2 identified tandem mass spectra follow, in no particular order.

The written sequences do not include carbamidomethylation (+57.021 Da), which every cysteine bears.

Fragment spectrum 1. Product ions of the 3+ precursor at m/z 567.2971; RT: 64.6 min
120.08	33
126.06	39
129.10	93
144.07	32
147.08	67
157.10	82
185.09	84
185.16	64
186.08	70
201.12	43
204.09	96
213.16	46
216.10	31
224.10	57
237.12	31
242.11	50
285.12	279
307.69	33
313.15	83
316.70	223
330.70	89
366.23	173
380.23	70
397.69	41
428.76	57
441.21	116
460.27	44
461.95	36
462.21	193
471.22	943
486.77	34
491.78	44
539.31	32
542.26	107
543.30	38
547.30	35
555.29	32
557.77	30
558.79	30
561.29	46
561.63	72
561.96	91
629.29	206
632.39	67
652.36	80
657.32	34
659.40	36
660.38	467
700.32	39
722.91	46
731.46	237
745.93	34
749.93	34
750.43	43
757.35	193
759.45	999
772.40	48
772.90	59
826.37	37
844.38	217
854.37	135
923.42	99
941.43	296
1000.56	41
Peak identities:
120.08	imm. F
129.10	a2+
157.10	b2+
185.09	PS internal
185.16	IV-CO internal
201.12	SI internal
213.16	IV internal
216.10	SGA internal
224.10	PSG-H2O internal
242.11	PSG internal
285.12	y2+
313.15	PSGA internal
330.70	b6++
380.23	b7++
428.76	b8++
441.21	y4+
460.27	b4+
462.21	y10-H2O++
471.22	y10++
491.78	b10-H2O++
542.26	y5+
547.30	b5+
561.29	precursor-H2O+++
561.63	precursor-NH3+++
561.96	precursor-NH3+++ M+1
629.29	y6+
632.39	a6+
660.38	b6+
700.32	y7+
731.46	a7+
757.35	y8+
759.45	b7+
772.40	y15++
772.90	y15++ M+1
826.37	y9-H2O+
844.38	y9+
923.42	y10-H2O+
941.43	y10+
1000.56	b10+
Top candidate: GVFRSIVPSGASTGVHE 0.99
Intensity explained: 80% | Specificity: one end was not made by the enzyme

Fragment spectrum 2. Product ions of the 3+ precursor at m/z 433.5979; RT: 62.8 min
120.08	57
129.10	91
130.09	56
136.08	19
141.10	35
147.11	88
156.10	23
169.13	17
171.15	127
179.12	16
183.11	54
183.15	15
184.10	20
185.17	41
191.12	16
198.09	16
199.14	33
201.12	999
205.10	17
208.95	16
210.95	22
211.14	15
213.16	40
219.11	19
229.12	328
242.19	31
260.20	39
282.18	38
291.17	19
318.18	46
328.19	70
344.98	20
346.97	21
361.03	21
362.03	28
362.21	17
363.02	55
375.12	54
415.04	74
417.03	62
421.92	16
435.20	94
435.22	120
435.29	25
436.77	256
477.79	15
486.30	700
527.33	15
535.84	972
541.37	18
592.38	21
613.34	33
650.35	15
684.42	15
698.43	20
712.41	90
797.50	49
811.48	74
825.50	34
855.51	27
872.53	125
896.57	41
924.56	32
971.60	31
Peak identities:
129.10	y1-H2O+
130.09	y1-NH3+
147.11	y1+
171.15	VV-CO internal
185.17	LV-CO internal
199.14	VV internal
201.12	a2+
213.16	LV internal
229.12	b2+
242.19	y2-H2O+
260.20	y2+
328.19	b3+
436.77	y8++
477.79	y9-NH3++
486.30	y9++
527.33	y10-NH3++
535.84	y10++
592.38	y11++
684.42	y6-H2O+
797.50	y7-H2O+
855.51	y8-NH3+
872.53	y8+
971.60	y9+
Top candidate: DLVVGLRTGQIK 0.99
Intensity explained: 74% | Specificity: one end was not made by the enzyme

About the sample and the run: Sample species: Homo sapiens. Human N/TERT-1 keratinocytes, used to build CRISPR/Cas9-engineered organotypic skin tissues, were profiled for O-GalNAc glycoproteome. Digests were desialylated, enriched by Jacalin lectin weak affinity chromatography and fractionated at high pH before ETD/HCD analysis. Digestion of the proteins employed trypsin. Source instrument: Orbitrap Fusion Lumos.